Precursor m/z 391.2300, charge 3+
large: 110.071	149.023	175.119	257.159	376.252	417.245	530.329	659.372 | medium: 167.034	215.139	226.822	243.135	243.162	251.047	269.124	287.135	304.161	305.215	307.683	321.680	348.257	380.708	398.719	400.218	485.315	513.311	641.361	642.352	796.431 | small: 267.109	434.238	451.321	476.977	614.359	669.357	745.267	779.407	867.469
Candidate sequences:
* (+304.21)-AHEIIER: 99%
Elemental formula: C45[13C]7H87N13[15N]2O15
Monoisotopic mass: 1170.6682 Da
Explained intensity: 75%
Bond coverage: 6 of 6
From protein: Glutathione-regulated K+ efflux antiporter (Bd0658, Q6MQ29)
Species: Bdellovibrio bacteriovorus
Observed mass: 1170.668 Da
Marked peaks: imm(H) (110.071); y1+ (175.119); internal-EI-CO (215.139); internal-EI (243.135); b2++ (257.159); internal-HE (267.109); y2-NH3+ (287.135); y2+ (304.161); tag ion (305.215); b3++ (321.680); a1+ (348.257); b1+ (376.252); y6++ (398.719); y3-NH3+ (400.218); y3+ (417.245); a2+ (485.315); b2+ (513.311); y4+ (530.329); a3+ (614.359); y5-H2O+ (641.361); b3+ (642.352); y5+ (659.372); y6-NH3+ (779.407); y6+ (796.431)

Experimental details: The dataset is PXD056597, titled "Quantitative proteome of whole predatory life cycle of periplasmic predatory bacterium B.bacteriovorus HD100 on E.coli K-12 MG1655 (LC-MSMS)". The material is from Bdellovibrio bacteriovorus HD100. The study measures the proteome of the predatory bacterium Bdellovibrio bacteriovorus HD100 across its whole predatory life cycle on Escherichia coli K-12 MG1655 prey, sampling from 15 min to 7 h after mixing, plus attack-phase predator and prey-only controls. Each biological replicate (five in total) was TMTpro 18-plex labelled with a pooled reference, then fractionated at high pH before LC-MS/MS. Sample details: strain: HD100 and K-12 MG1655; material: cell pellet; genotype: wild type; medium: Ca/HEPES buffer. The protease here was trypsin. The instrument was Orbitrap Fusion Lumos.